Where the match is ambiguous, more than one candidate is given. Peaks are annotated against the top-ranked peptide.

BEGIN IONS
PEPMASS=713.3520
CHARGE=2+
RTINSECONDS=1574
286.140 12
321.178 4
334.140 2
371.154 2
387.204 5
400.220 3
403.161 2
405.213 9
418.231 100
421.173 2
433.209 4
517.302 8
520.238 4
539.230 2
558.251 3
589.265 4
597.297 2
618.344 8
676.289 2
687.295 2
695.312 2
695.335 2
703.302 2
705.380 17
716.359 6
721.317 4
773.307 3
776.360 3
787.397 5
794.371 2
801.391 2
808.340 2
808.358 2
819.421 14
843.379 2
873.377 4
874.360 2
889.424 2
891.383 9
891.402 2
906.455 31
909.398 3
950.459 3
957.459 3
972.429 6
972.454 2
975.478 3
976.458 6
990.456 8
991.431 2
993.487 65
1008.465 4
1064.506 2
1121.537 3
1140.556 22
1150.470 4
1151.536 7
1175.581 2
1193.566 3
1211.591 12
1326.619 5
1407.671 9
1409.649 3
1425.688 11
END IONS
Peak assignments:
y3 +SSK 321.178
y4 +P 418.231
y5 +V 517.302
y6 +T 618.344
y7 +S 705.380
y8 +N 819.421
y9 +S 906.455
y10 +S 993.487
y11 +F 1140.556
y12 +A 1211.591
y13 +D 1326.619
b3 +VDA 286.140
b4 +F 433.209
b5 +S 520.238
b7 +SN 721.317
b9 +ST 909.398
b10 +V 1008.465
y4-H2O 400.220
y9-NH3 889.424
y10-H2O 975.478
y10-NH3 976.458
y12-H2O^2+ 597.297
b6-H2O 589.265
b7-H2O 703.302
b9-H2O 891.383
b10-H2O 990.456
b10-NH3 991.431
a4 405.213
precursor 1425.688
DAF internal 334.140
DAFS internal 421.173
Plausible peptides:
* VDAFSSNSTVPSSK [99%]
Modified residues: none
Molecular formula: C60H96N16O24
Calculated mass: 1424.6783 Da
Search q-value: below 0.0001
Measured neutral mass: 1424.689 Da
Residues the ladder does not order: S12-K14

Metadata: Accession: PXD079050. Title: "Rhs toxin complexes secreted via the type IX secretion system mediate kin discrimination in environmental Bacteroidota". The origin of the sample is Chryseobacterium nematophagum. The sample: material: culture supernatant (secreted proteins); genotype: wild type; time: overnight culture; extract: TCA precipitation. Protein cleavage by trypsin. The spectra were recorded on timsTOF HT.